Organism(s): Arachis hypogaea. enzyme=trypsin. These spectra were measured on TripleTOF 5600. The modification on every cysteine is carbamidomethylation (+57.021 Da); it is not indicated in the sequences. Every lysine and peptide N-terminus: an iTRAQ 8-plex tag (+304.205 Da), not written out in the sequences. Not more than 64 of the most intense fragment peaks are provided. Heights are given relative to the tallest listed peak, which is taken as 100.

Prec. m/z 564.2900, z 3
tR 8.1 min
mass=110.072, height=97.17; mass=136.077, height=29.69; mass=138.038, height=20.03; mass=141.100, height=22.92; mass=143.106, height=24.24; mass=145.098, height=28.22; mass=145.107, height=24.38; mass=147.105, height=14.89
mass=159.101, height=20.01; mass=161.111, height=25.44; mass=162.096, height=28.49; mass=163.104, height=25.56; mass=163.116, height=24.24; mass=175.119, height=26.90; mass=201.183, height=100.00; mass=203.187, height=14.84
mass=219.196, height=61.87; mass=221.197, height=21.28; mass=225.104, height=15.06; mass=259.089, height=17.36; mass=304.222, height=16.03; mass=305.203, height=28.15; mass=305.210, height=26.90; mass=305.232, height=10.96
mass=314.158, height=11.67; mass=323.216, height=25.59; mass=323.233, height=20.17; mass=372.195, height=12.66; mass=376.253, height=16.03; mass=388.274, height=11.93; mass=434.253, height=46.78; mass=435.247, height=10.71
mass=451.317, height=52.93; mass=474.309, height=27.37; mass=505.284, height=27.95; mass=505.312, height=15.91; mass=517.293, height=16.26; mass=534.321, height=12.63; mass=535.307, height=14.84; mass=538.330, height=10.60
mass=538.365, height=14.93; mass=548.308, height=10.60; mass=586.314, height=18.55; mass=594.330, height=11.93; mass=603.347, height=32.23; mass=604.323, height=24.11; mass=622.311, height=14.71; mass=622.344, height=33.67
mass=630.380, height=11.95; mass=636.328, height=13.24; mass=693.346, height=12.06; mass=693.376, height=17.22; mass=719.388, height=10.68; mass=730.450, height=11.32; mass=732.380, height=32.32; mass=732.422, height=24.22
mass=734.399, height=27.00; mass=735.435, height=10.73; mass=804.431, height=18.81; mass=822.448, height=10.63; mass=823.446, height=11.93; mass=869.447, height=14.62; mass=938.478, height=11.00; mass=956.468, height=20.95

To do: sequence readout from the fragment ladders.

The precursor sits at m/z 564.2900 with charge 3+, so the neutral mass is 1689.848 Da.

Beginning at water plus a proton (19.018), read the y ions from the C-terminus:
y1 175.119: +156.101 = R
y 474.309: +299.190 = an unread stretch
y 603.347: +129.038 = E
y 732.380: +129.033 = E
y 869.447: +137.067 = H
y 956.468: +87.021 = S
Last y -> MH+ (whole peptide): 734.39 = an unread stretch

b series, N-terminal end first, starting from the mass of a proton (1.007):
b1 434.253: +433.246 = E with the terminal +304.21
b2 535.307: +101.054 = T
b3 622.344: +87.037 = S
b5 822.448: +200.104 = a mass that would fit L/I + S, or T + V

b 622.344 plus y 956.468 differs from the neutral mass plus two protons by 113.05 = L/I

What the steps support is ETSLSHEE[299.190]R; they leave the rest open. L = Leu or Ile.

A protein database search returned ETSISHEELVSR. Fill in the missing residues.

299.190 = LVS (calculated 299.185)
The peptide's calculated mass is 1689.884 Da.

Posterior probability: 0.99
What each peak is: 110.072 imm. H; 175.119 y1; 434.253 b1; 474.309 y4; 517.293 b2-H2O; 535.307 b2; 586.314 y5-NH3; 594.330 a3; 603.347 y5; 604.323 b3-H2O; 622.344 b3; 732.380 y6; 804.431 b5-H2O; 822.448 b5; 869.447 y7; 938.478 y8-H2O; 956.468 y8